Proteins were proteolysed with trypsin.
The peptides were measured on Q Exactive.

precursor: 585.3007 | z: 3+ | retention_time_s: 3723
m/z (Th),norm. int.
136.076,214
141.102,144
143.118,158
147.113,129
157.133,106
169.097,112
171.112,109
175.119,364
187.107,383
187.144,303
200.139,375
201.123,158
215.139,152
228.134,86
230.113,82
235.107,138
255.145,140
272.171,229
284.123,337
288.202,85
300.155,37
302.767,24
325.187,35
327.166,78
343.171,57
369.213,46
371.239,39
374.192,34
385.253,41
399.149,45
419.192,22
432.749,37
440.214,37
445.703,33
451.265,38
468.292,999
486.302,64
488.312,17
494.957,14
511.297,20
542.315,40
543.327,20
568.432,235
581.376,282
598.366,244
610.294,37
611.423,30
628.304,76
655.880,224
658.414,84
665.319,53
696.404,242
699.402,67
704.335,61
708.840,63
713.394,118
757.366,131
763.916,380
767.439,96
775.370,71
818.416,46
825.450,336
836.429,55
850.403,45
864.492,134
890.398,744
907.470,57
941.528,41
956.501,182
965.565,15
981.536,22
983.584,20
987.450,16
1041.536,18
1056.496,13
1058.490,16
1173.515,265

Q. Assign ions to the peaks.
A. y1 +R = 175.119, y2 +P = 272.171, y3 +V = 371.239, y4 +P = 468.292, y5 +I = 581.376, y6 +D = 696.404, y7 +A = 767.439, y8 +P = 864.492, y8++ = 432.749, b3 +ADR = 343.171, b6 +PTS = 628.304, b7 +F = 775.370, b8 +D = 890.398, b8++ = 445.703, b9 +P = 987.450, b10 +A = 1058.490, b11 +D = 1173.515, y2-NH3 = 255.145, y4-NH3 = 451.265, b6-H2O = 610.294, b7-H2O = 757.366, internal PA-CO = 141.102, internal PA = 169.097, internal SF = 235.107, internal DPA = 284.123, internal ADI = 300.155, internal DPAD = 399.149

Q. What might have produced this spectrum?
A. ADRPTSFDPADIPVPR - high

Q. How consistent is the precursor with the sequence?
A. By calculation the m/z is 585.3004, which means an error of +0.4 ppm.

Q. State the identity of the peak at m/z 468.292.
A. The peak at m/z 468.292 comes from y4, that is, the last 4 residues (PVPR), charge 1+.